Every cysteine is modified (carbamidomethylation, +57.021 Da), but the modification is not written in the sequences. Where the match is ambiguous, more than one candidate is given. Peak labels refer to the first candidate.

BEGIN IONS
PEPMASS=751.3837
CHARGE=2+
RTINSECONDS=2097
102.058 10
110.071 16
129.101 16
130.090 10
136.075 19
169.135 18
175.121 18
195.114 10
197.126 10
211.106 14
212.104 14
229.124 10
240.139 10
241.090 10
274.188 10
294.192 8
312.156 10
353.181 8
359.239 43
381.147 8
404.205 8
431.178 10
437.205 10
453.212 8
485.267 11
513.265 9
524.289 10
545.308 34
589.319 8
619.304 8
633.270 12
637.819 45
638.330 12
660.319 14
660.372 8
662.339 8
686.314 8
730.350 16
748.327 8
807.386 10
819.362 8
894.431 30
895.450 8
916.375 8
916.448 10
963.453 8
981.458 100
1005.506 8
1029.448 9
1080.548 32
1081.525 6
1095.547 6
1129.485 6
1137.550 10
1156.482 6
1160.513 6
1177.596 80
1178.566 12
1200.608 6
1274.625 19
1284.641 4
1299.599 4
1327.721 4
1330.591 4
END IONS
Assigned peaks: y1 = 175.121, int. PP = 195.114, b2-NH3 = 211.106, int. NP = 212.104, y3 = 359.239, y7^2 = 404.205, y5 = 545.308, y12^2 = 637.819, y6 = 660.319, y7 = 807.386, y8 = 894.431, y9-H2O = 963.453, y9 = 981.458, y10 = 1080.548, y11 = 1177.596, y12 = 1274.625
Sequence: LNPPVSSFDADIAR (confident)
Chemical formula: C66H104N18O22
Mass error: -2.9 ppm
Matched intensity: 52%
From protein: Dynein axonemal heavy chain 2 (DNAH2, G1TV13)
Position in protein: 981-994

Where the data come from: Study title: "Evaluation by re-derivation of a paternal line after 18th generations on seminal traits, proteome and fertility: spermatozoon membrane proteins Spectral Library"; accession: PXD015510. Taxonomy: Oryctolagus cuniculus cuniculus. Conditions of this sample: strain: paternal line R; material: spermatozoa. The protease used was trypsin. Spectra from TripleTOF 5600.